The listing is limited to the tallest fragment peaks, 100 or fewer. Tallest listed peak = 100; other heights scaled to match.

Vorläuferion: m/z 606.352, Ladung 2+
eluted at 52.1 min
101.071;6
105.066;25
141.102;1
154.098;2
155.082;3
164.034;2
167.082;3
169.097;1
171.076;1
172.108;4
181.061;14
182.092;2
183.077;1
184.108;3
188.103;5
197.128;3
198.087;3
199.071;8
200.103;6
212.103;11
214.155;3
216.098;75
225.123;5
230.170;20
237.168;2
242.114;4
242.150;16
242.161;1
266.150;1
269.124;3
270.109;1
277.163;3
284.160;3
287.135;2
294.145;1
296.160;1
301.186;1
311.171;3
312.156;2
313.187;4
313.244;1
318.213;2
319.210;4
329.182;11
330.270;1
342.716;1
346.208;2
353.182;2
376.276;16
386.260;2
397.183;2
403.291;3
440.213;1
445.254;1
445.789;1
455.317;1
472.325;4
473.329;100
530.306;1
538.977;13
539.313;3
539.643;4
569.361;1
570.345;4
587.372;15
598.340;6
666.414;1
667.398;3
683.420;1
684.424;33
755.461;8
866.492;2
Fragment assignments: 376.276 (y1), 473.329 (y2), 587.372 (y3), 684.424 (y4), 342.716 (y4²⁺), 755.461 (y5), 216.098 (b2), 329.182 (b3), 455.317 (y2-H2O), 569.361 (y3-H2O), 570.345 (y3-NH3), 666.414 (y4-H2O), 667.398 (y4-NH3), 866.492 (y6-NH3), 198.087 (b2-H2O), 199.071 (b2-NH3), 311.171 (b3-H2O), 312.156 (b3-NH3), 440.213 (b4-NH3), 188.103 (a2), 301.186 (a3), 141.102 (int. AP-CO), 169.097 (int. AP), 172.108 (int. QA-CO), 184.108 (int. PN-CO), 200.103 (int. QA), 212.103 (int. PN), 214.155 (int. QI-CO), 242.150 (int. QI), 313.187 (int. IQA), 101.071 (Q immonium), 230.170 (cleaved tag)
Match: SQIQAPNPK(tmt) - 99%
Modifications: a TMT 6/10/11-plex tag on K9
Theoretical neutral mass: 1210.6873 Da
Explained intensity: 73%
Protein match: Semenogelin-1 (SEMG1, P04279)
Measured neutral mass: 1210.689 Da
Order not shown by the fragments: S1-Q2

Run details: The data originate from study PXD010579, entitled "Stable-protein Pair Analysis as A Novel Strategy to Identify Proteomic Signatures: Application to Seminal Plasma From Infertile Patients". Sample organism: Homo sapiens. Sample details: material: seminal plasma. The peptides come from proteins digested with trypsin. Instrument = LTQ Orbitrap Velos; fragmentation = HCD.